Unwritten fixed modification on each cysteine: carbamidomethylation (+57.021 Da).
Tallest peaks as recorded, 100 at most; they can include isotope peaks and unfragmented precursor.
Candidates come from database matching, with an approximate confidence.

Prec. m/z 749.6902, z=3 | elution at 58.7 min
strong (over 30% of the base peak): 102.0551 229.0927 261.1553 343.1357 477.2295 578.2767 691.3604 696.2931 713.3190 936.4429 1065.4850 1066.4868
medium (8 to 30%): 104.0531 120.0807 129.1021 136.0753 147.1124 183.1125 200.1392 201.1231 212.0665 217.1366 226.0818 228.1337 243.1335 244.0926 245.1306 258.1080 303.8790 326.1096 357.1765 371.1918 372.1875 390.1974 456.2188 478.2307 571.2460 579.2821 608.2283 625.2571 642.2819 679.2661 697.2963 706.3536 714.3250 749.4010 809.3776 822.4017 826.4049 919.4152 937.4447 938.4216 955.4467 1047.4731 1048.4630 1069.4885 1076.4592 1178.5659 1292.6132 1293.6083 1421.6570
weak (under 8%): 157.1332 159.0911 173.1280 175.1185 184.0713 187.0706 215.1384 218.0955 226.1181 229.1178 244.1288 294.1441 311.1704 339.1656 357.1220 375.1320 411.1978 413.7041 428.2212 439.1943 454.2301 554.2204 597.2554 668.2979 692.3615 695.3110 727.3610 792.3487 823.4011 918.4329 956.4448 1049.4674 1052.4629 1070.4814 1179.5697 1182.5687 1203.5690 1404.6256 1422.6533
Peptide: NNNIDAAIENIENMLTSENK
Confidence in the match: very strong, 99%
Mass error: +0.1 ppm
Explained intensity: 87%
Bonds covered: 18 of 19
Protein's organism: Homo sapiens
Residues whose order the peaks leave open: none
Peak labels: 147.1124 -> y1, 261.1553 -> y2, 390.1974 -> y3, 477.2295 -> y4, 578.2767 -> y5, 691.3604 -> y6, 822.4017 -> y7, 936.4429 -> y8, 1065.4850 -> y9, 1178.5659 -> y10, 1292.6132 -> y11, 1421.6570 -> y12, 229.0927 -> b2, 343.1357 -> b3, 456.2188 -> b4, 571.2460 -> b5, 642.2819 -> b6, 713.3190 -> b7, 826.4049 -> b8, 955.4467 -> b9, 1069.4885 -> b10, 1182.5687 -> b11, 129.1021 -> y1-18, 244.1288 -> y2-17, 372.1875 -> y3-18, 918.4329 -> y8-18, 919.4152 -> y8-17, 1047.4731 -> y9-18, 1048.4630 -> y9-17, 1404.6256 -> y12-17, 212.0665 -> b2-17, 326.1096 -> b3-17, 439.1943 -> b4-17, 554.2204 -> b5-17, 625.2571 -> b6-17, 695.3110 -> b7-18, 696.2931 -> b7-17, 809.3776 -> b8-17, 938.4216 -> b9-17, 1052.4629 -> b10-17, 428.2212 -> a4, 187.0706 -> int. DA, 200.1392 -> int. NI-28, 201.1231 -> int. ID-28, 215.1384 -> int. LT, 217.1366 -> int. ML-28, 226.0818 -> int. EN-18, 228.1337 -> int. NI, 229.1178 -> int. ID, 243.1335 -> int. IE, 244.0926 -> int. EN, 245.1306 -> int. ML, 258.1080 -> int. DAA, 339.1656 -> int. IEN-18, 357.1220 -> int. ENM-18, 357.1765 -> int. IEN, 371.1918 -> int. IDAA, 375.1320 -> int. ENM, 102.0551 -> Imm-E, 104.0531 -> Imm-M, 478.2307 -> y4 isotope, 579.2821 -> y5 isotope, 692.3615 -> y6 isotope, 697.2963 -> b7-17 isotope, 714.3250 -> b7 isotope, 823.4011 -> y7 isotope, 937.4447 -> y8 isotope, 956.4448 -> b9 isotope, 1049.4674 -> y9-17 isotope, 1066.4868 -> y9 isotope, 1179.5697 -> y10 isotope, 1293.6083 -> y11 isotope, 1422.6533 -> y12 isotope

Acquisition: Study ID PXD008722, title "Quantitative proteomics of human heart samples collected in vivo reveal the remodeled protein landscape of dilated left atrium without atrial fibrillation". The sample originates from Homo sapiens. Sample details: material: right atrium biopsy; clinical group: mitral valve regurgitation; fraction: 4. Protein digestion was performed with trypsin. Data were collected with HCD fragmentation on Q Exactive.